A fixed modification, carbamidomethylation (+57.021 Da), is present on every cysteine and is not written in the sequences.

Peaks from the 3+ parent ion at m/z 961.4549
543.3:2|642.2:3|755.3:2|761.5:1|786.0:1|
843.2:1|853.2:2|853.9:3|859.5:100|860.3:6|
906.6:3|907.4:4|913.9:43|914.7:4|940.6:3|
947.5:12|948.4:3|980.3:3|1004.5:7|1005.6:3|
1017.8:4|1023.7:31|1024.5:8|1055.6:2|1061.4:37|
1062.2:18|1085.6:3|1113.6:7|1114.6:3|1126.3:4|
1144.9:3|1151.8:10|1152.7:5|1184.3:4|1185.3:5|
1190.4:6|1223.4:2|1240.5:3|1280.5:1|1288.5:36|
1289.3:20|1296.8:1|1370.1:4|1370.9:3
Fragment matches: 859.5 [y21^3] | 913.9 [y22^3] | 980.3 [y16^2] | 1061.4 [y17^2] | 1126.3 [y18^2] | 1223.4 [b19^2] | 1288.5 [y21^2]
Peptide matches:
#1 (+43.01)-TYPVQEYFLEDCIQMTHFVPPPK [long shot, 35%]
#2 something else [likely, 65%]

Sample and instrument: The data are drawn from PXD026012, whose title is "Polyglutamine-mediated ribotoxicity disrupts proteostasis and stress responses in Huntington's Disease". The study's record names Homo sapiens and Mus musculus. Recorded for this sample: method: CID, ion trap MS/MS peak list (MaxQuant). Proteins were cut into peptides with trypsin. Expect fragment mass errors of up to 0.5 m/z.